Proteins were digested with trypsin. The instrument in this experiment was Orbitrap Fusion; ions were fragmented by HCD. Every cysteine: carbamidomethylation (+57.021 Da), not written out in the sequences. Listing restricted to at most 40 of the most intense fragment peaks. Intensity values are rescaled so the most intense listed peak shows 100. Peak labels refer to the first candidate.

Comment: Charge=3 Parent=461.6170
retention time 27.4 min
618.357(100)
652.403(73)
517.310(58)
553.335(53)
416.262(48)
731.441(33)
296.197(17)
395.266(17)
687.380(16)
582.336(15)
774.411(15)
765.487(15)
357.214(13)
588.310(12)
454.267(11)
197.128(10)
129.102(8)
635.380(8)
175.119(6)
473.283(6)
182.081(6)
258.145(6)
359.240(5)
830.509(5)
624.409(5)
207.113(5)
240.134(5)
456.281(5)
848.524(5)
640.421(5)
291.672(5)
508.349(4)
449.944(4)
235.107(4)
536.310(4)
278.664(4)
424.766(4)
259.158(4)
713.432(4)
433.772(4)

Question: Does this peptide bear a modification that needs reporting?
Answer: No modifications to list.

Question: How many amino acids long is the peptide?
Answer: Its length is 13 residues.

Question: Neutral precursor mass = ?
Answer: 1381.829 Da, obtained as 3 × (m/z − 1.00728).

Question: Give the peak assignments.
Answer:
- 175.119: y1
- 359.240: y3
- 416.262: y4
- 517.310: y5
- 259.158: y5^2
- 618.357: y6
- 731.441: y7
- 830.509: y8
- 258.145: b2
- 454.267: b4
- 553.335: b5
- 652.403: b6
- 765.487: b7
- 433.772: b8^2
- 713.432: y7-H2O
- 240.134: b2-H2O
- 536.310: b5-NH3
- 635.380: b6-NH3
- 848.524: b8-H2O
- 424.766: b8-H2O^2
- 624.409: a6
- 197.128: int. PV
- 296.197: int. PVV
- 395.266: int. PVVV
- 508.349: int. PVVVI

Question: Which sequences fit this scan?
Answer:
* KEPVVVITTGALR | high